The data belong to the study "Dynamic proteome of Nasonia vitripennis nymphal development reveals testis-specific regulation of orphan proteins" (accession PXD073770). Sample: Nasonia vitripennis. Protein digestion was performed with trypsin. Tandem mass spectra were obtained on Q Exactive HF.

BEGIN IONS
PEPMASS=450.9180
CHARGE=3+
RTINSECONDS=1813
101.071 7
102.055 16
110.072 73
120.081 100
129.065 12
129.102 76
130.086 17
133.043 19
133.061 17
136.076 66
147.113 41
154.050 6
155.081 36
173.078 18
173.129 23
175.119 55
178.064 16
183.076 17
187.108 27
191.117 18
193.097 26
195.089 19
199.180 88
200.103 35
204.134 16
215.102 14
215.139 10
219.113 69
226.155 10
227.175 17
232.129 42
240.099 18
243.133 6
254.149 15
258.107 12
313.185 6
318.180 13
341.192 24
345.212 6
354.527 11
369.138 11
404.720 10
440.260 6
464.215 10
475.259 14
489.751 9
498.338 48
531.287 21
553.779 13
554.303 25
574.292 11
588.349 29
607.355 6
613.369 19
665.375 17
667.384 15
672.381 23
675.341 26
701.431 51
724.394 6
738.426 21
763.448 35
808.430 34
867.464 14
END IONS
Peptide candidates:
#1 IIEQEALNVHGK - almost certain, 99%
PTMs: none | Formula: C59H99N17O19 | Explained intensity: 32% | Backbone bonds with an ion: 9 of 11 | Source protein: OTU domain-containing protein (100121737, A0A7M7G6P5) | Position in protein: 132-143 | Species: Nasonia vitripennis
Ion assignments: Imm-Q at 101.071, Imm-E at 102.055, Imm-H at 110.072, y1-18 at 129.102, y1-17 at 130.086, y1 at 147.113, y2-17 at 187.108, a2 at 199.180, y2 at 204.134, b2 at 227.175, y3 at 341.192, y4 at 440.260, y9-17^2 at 489.751, y10-18^2 at 553.779, y5 at 554.303, y6 at 667.384, y7 at 738.426, y8 at 867.464